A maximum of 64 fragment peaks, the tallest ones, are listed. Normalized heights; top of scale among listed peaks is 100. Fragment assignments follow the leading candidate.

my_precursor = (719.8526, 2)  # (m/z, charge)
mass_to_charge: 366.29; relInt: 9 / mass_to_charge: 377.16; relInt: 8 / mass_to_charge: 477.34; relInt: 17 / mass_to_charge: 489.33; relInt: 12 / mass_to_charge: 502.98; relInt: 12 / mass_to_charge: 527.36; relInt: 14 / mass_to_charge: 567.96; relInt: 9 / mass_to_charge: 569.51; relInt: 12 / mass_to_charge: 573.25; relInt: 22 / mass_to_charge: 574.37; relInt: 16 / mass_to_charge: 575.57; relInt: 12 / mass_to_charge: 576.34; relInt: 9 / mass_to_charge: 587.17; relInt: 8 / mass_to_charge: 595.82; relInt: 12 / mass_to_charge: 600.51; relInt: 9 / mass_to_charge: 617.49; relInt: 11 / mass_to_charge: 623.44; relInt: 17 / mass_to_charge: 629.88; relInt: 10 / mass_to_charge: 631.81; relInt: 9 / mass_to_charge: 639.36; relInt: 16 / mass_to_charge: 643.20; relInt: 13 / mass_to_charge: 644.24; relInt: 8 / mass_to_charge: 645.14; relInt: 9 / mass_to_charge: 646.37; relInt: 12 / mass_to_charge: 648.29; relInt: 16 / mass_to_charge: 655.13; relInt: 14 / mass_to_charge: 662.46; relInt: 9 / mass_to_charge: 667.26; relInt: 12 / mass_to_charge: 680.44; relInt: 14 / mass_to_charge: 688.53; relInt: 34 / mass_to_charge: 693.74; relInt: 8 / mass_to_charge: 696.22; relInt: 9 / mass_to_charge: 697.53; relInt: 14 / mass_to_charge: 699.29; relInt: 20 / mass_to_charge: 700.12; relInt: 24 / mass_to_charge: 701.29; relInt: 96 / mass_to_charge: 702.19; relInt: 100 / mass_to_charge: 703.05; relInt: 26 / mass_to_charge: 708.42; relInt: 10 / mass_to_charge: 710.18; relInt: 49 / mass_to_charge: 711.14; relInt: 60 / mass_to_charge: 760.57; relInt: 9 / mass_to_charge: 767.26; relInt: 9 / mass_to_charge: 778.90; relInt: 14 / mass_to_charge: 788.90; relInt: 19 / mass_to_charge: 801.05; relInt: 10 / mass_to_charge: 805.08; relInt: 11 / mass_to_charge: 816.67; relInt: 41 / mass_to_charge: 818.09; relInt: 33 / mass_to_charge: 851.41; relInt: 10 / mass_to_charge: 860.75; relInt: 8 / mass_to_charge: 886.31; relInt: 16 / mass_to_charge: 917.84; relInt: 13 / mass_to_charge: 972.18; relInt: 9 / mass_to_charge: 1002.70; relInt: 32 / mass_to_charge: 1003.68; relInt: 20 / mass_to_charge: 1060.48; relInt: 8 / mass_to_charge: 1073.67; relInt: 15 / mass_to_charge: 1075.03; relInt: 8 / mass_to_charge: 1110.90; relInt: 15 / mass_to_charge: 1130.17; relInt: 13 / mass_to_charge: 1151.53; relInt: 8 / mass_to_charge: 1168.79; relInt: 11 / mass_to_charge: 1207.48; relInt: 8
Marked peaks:
711.14,prec-H2O(2+)
816.67,y8
1002.70,y10
1003.68,y10 M+1
477.34,y5
623.44,b6
1073.67,y11
366.29,b3
Suggested sequence: FFAAGEPIEGGTSR (high, 90%)
Mods: none
Monoisotopic mass: 1437.6888 Da
Source protein: PLAT domain-containing protein (SELMODRAFT_446215, D8SPM1)
Position in protein: 580-593
Neutral mass: 1437.691 Da
Order taken from the database: F1-A3, G5-E6, P7-E9, G10-R14

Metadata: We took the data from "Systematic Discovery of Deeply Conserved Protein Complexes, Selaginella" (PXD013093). The biological source of the sample is Selaginella moellendorffii. Recorded for this sample: run type: fraction series; material: green tissue; extract: native protein extract, size exclusion chromatography; fraction: SEC fraction 40. The protein sample was treated with trypsin for digestion. MS/MS acquired on Orbitrap Fusion Lumos. Fragments were measured at unit resolution, so match them within 0.5 m/z.